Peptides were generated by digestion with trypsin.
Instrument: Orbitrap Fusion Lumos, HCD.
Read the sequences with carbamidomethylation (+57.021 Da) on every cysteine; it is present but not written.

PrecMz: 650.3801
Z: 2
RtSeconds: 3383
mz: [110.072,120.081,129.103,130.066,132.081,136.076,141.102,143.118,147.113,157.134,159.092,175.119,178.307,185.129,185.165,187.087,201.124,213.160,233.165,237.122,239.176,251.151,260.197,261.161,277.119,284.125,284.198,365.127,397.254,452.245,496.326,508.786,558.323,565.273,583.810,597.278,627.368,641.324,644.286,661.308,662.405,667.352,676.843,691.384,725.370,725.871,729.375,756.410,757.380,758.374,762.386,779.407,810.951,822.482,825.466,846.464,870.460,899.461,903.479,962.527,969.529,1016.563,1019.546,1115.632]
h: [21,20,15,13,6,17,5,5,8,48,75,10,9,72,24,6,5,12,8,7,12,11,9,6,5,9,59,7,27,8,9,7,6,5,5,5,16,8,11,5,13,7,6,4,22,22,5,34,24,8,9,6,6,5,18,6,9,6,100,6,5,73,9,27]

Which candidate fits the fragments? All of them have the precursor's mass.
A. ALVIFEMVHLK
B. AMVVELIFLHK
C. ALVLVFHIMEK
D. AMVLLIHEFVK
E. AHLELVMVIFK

Candidate A. Number of matched b and y ions: 14 for A, 2 for B, 9 for C, 1 for D and 1 for E.

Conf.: 99%
Fragment assignments: H immonium = 110.072; F immonium = 120.081; y1-18 = 129.103; y1 = 147.113; a2 = 157.134; b2 = 185.129; internal-LV-28 = 185.165; internal-LV = 213.160; internal-IF-28 = 233.165; internal-HL = 251.151; y2 = 260.197; internal-IF = 261.161; internal-FE = 277.119; b3 = 284.198; y3 = 397.254; y7^2+ = 452.245; y4 = 496.326; y8^2+ = 508.786; y9^2+ = 558.323; y5 = 627.368; y6 = 756.410; y7 = 903.479; y8 = 1016.563; y9 = 1115.632